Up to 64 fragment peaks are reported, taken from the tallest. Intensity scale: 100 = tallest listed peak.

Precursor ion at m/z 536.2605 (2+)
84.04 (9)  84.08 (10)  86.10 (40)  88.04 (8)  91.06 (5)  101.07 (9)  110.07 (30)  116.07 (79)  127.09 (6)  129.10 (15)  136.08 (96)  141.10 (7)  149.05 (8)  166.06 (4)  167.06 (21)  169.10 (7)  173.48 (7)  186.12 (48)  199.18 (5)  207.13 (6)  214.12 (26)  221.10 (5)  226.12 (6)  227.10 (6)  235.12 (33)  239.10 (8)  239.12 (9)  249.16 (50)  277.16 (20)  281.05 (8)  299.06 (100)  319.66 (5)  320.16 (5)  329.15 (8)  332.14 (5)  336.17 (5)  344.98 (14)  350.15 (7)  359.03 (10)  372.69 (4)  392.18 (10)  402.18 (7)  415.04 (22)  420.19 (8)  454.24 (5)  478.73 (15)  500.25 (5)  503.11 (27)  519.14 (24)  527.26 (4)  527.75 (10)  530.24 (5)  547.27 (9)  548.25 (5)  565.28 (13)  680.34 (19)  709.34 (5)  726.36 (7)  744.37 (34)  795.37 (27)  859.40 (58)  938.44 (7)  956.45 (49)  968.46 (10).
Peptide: YLDPHTTQP (prob. 90%)
Monoisotopic mass: 1070.5033 Da
Explained intensity: 51%
From protein: Cysteine protease ATG4B (ATG4B, Q9Y4P1)
Residues the ladder does not order: Y1-L2, P4-Q8
What each peak is:
ion	m/z
Q-NH3 immonium	84.04
L/I immonium	86.10
D immonium	88.04
Q immonium	101.07
H immonium	110.07
y1	116.07
Y immonium	136.08
internal PH-CO	207.13
internal HT-H2O	221.10
y2-H2O	226.12
y2-NH3	227.10
internal PH	235.12
internal HT	239.12
a2	249.16
b2	277.16
internal PHT	336.17
internal DPH	350.15
b3	392.18
b8++	478.73
p-H2O++	527.26
p-NH3++	527.75
y5-H2O	565.28
y6	680.34
b6-H2O	709.34
y7	795.37
b8-H2O	938.44
b8	956.45

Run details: Source organism: Homo sapiens. Sample details: run type: fraction series; strain: SK-N-MC expressing HLA-A*02:01; material: cells; health: Ewing sarcoma; treatment: interferon gamma; dose: 100 IU/mL; time: 24 h; extract: HLA class I peptides (bb7.2 immunoprecipitation); fraction: 1. A protease was not used on the sample before the peptides were measured. MS instrument: Orbitrap Fusion | fragmentation: HCD.